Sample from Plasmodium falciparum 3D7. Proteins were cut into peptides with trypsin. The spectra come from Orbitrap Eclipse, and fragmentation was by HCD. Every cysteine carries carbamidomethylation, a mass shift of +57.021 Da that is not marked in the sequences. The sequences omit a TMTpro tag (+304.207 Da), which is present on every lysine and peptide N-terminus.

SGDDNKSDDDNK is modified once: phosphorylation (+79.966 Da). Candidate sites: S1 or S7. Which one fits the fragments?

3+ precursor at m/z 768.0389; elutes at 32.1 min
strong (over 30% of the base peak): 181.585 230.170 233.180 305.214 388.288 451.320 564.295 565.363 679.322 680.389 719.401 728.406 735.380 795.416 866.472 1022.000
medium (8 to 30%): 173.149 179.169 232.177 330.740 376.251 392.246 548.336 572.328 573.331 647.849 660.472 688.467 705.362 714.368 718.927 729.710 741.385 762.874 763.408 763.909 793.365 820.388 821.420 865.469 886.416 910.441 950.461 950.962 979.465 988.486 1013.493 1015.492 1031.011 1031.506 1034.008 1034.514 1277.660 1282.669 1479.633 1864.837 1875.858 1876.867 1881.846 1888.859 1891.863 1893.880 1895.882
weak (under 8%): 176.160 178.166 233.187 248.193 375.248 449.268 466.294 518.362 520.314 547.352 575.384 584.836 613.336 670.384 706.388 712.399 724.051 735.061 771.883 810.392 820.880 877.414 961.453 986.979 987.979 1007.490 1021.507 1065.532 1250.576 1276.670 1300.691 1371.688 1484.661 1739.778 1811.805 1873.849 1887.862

S7 is the site: SGDDNKS[Phospho]DDDNK. b1 at 392.246, b3 at 564.295 and b4 at 679.322 can be matched with the modification on S7, but not with it on S1.

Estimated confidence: 0.99
Fragment assignments: cleaved tag 305.214; b1 392.246; b2 449.268; y1 451.320; y2-H2O 547.352; y2-NH3 548.336; b3 564.295; y2 565.363; b6(2+) 613.336; b7-H3PO4(2+) 647.849; b4 679.322; y3 680.389; b8-H3PO4(2+) 705.362; y7-H3PO4(2+) 706.388; prec-H3PO4(3+) 735.380; b9-H3PO4(2+) 762.874; y8-H3PO4(2+) 763.408; y8-H3PO4(2+) M+1 763.909; b5 793.365; y4 795.416; b10-H3PO4(2+) 820.388; b11-H3PO4(2+) 877.414; y5 910.441; y6-H3PO4 979.465